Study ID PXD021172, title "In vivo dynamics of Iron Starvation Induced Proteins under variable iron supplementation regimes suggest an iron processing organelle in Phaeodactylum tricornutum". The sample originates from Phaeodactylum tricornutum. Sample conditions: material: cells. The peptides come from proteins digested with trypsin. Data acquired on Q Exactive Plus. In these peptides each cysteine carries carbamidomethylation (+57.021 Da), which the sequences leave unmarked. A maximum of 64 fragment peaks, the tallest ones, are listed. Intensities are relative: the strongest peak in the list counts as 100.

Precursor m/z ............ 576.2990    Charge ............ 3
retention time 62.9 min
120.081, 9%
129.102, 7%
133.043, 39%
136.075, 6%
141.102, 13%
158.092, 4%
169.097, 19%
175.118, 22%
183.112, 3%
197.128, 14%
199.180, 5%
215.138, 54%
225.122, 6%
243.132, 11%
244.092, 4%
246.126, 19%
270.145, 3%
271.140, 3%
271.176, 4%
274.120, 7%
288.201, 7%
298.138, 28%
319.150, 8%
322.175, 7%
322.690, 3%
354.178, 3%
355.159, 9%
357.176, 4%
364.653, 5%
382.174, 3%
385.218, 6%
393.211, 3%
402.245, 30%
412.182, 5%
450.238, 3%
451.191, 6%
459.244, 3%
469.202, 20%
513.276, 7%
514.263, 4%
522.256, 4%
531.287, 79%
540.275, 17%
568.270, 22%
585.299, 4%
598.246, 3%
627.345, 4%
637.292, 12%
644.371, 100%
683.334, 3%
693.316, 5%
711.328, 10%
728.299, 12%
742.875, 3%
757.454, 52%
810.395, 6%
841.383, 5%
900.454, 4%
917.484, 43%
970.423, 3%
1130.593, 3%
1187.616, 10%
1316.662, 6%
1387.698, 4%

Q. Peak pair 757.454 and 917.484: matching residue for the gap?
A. Gap 160.030: cysteine (C) with carbamidomethylation, residue mass 160.031.

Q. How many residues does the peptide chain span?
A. The peptide is 16 residues long.

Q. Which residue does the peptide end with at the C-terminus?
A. It is arginine (R).

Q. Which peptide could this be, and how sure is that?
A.
1. ELPAEGGGVCLLENLR (very strong, 99%)

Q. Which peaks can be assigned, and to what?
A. 133.043 = imm C(cam); 141.102 = int PA-CO; 158.092 = y1-NH3; 169.097 = int PA; 175.118 = y1; 215.138 = a2; 225.122 = b2-H2O; 243.132 = b2; 244.092 = int EN; 246.126 = int CL-CO; 271.140 = int GGGV; 271.176 = y2-NH3; 274.120 = int CL; 288.201 = y2; 298.138 = int PAE; 322.175 = b3-H2O; 322.690 = y5²⁺; 355.159 = int PAEG; 357.176 = int LEN; 385.218 = y3-NH3; 393.211 = b4-H2O; 402.245 = y3; 412.182 = int PAEGG; 450.238 = y7-H2O²⁺; 459.244 = y7²⁺; 469.202 = int PAEGGG; 513.276 = y4-H2O; 514.263 = y4-NH3; 522.256 = b5-H2O; 531.287 = y4; 585.299 = y11-H2O²⁺; 627.345 = y5-NH3; 644.371 = y5; 683.334 = a8; 693.316 = b8-H2O; 711.328 = b8; 742.875 = y14²⁺; 757.454 = y6; 810.395 = b9; 900.454 = y7-NH3; 917.484 = y7; 970.423 = b10; 1130.593 = y10; 1187.616 = y11; 1316.662 = y12; 1387.698 = y13

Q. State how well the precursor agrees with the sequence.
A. The computed m/z is 576.2979; the error is therefore +1.9 ppm.

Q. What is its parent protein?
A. Phosphoglycerate kinase (PTTT1_LOCUS21198, A0A8J9S5R0), residues 132 to 147.

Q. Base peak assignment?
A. That peak, m/z 644.371, is y5: the last 5 residues (LENLR), charge 1+.